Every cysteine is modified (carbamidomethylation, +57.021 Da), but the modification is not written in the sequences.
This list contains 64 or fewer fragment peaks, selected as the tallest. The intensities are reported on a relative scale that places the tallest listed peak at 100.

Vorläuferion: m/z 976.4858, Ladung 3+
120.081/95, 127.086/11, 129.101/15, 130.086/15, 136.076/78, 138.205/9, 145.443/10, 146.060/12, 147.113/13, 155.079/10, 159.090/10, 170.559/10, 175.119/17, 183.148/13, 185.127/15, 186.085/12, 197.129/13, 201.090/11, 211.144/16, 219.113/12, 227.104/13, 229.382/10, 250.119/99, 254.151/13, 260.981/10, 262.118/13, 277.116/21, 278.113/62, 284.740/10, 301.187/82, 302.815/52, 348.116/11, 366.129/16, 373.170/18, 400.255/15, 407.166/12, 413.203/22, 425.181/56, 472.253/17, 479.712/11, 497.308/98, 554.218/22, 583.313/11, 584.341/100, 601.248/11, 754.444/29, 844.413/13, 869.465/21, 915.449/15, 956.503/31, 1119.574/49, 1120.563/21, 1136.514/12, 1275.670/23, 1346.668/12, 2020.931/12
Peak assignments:
mz,ion
120.081,imm. F
129.101,y1-H2O
130.086,y1-NH3
136.076,imm. Y
147.113,y1
183.148,int PL-CO
185.127,int AL
197.129,int PV
211.144,int PL
227.104,int EP
250.119,a2
254.151,int PVG
262.118,int FN
277.116,int FE
278.113,b2
301.187,y3
348.116,int YSD-H2O
366.129,int YSD
373.170,int LSDG
400.255,y4
407.166,b3-H2O
413.203,int PLSD
425.181,b3
497.308,y5
554.218,b4
584.341,y6
754.444,y8
869.465,y9
956.503,y10
1119.574,y11
1136.514,b10
1275.670,y13
Assignment: NYFEPLSDGLFNALAGVYSDAVSPVGPK - high
PTMs: none; Formula: C135H199N31O42; Error: -1.1 ppm; Source protein: High frequency lysogenization protein HflD homolog (hflD, B4EVG1); Protein positions: 121-148; Protein's organism: Proteus mirabilis; Neutral mass: 2926.436 Da; Stretches of unproven order: N1-Y2, P5-L10, F11-A15, G16-V17, A21-V22, G26-P27

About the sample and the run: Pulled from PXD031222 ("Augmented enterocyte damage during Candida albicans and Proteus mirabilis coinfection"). The study covers Candida albicans and Proteus mirabilis HI4320. The peptides result from digestion with trypsin. Instrument for these spectra: Q Exactive HF.